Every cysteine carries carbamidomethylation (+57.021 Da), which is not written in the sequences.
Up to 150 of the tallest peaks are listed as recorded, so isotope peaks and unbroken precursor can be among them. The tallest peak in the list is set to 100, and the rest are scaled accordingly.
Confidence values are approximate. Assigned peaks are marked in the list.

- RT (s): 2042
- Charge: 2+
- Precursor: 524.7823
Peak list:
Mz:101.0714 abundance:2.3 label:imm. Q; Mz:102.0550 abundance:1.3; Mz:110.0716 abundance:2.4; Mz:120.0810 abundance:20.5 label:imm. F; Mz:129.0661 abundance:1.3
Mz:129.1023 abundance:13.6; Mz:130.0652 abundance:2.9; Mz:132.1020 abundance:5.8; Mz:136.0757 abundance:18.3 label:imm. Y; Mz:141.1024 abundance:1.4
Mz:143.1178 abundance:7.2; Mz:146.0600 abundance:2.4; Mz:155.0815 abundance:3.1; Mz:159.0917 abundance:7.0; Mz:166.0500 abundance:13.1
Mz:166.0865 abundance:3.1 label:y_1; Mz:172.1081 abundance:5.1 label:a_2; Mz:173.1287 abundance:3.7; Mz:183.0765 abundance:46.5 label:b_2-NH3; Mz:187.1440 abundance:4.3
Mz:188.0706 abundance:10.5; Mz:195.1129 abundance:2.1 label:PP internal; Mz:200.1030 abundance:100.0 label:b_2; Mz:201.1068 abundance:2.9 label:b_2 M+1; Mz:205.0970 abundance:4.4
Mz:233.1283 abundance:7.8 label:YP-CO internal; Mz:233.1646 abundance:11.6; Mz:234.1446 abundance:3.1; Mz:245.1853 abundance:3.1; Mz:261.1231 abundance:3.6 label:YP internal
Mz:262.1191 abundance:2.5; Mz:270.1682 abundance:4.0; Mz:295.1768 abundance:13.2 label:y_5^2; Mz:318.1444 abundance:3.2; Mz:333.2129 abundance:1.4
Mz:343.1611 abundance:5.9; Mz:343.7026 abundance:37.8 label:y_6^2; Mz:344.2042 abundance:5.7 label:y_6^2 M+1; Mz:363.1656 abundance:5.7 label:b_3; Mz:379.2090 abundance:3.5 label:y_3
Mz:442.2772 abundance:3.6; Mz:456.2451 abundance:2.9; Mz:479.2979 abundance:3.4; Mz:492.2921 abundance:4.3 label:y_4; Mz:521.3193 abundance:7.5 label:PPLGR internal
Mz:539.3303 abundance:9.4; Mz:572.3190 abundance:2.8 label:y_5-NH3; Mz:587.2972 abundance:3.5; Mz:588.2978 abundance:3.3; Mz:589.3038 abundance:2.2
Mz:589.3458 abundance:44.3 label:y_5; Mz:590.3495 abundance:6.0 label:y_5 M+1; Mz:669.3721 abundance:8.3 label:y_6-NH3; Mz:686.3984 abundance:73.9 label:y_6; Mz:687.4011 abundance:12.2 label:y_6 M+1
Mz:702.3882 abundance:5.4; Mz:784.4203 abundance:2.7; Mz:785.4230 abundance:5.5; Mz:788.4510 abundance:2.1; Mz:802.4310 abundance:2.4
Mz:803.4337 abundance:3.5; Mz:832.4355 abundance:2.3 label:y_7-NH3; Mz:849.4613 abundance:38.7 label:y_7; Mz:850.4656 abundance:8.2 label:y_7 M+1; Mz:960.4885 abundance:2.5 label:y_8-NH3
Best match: AQYPPLGRF
Match probability: 99%
Modifications: none | Molecular formula: C50H73N13O12 | Mass error: -0.1 ppm | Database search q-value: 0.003

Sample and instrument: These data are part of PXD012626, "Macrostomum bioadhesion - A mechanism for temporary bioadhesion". The sample material stems from Macrostomum lignano. Recorded for this sample: strain: DV1; material: adhesive footprints. Enzyme: chymotrypsin. The spectra come from Q Exactive, and fragmentation was by HCD.